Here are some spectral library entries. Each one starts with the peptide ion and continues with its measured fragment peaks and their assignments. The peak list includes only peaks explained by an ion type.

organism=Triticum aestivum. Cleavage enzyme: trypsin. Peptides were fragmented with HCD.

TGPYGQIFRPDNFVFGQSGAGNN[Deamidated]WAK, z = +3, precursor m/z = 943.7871
1) 120.081 / 100% [immonium F]
2) 127.087 / 13% [int(GP-CO)]
3) 129.102 / 68% [y1-H2O]
4) 130.087 / 27% [y1-NH3]
5) 136.076 / 68% [immonium Y]
6) 147.114 / 52% [y1]
7) 155.082 / 24% [int(GP)]
8) 159.077 / 23% [b2]
9) 159.093 / 39% [immonium W]
10) 201.126 / 17% [y2-NH3]
11) 218.151 / 40% [y2]
12) 233.130 / 59% [int(PY-CO)]
13) 247.146 / 13% [int(FV)]
14) 261.126 / 17% [int(PY)]
15) 404.230 / 64% [y3]
16) 446.203 / 21% [int(PYGQ)]
17) 476.219 / 11% [b5]
18) 519.255 / 35% [y4]
19) 673.841 / 14% [b12²⁺]
20) 690.323 / 36% [y6]
21) 733.353 / 14% [y14-H2O²⁺]
22) 747.361 / 14% [b13²⁺]
23) 761.359 / 22% [y7]
24) 818.379 / 46% [y8]
25) 905.405 / 53% [y9]
26) 1020.521 / 19% [b9]
27) 1090.496 / 41% [y11]
28) 1091.499 / 41% [y11 iso1]
29) 1113.553 / 28% [y20²⁺]
30) 1197.575 / 24% [y22-NH3²⁺]
31) 1206.092 / 14% [y22²⁺]
32) 1237.555 / 39% [y12]
33) 1336.647 / 19% [y13]
Reliability: 95%

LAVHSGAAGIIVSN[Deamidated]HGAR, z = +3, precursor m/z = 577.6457
1) 110.072 / 87% [immonium H]
2) 112.087 / 12% [immonium R-NH3]
3) 157.134 / 16% [a2]
4) 158.093 / 10% [y1-NH3]
5) 175.119 / 100% [y1]
6) 185.130 / 18% [b2]
7) 216.099 / 17% [int(SGA)]
8) 321.653 / 15% [y6²⁺]
9) 371.186 / 17% [y7²⁺]
10) 440.237 / 44% [y4]
11) 555.268 / 11% [y5]
12) 642.297 / 59% [y6]
13) 707.391 / 21% [b8]
14) 741.368 / 53% [y7]
15) 764.406 / 57% [b9]
16) 849.505 / 9% [a10]
17) 854.458 / 26% [y8]
18) 859.480 / 9% [b10-H2O]
19) 877.496 / 41% [b10]
Reliability: 99%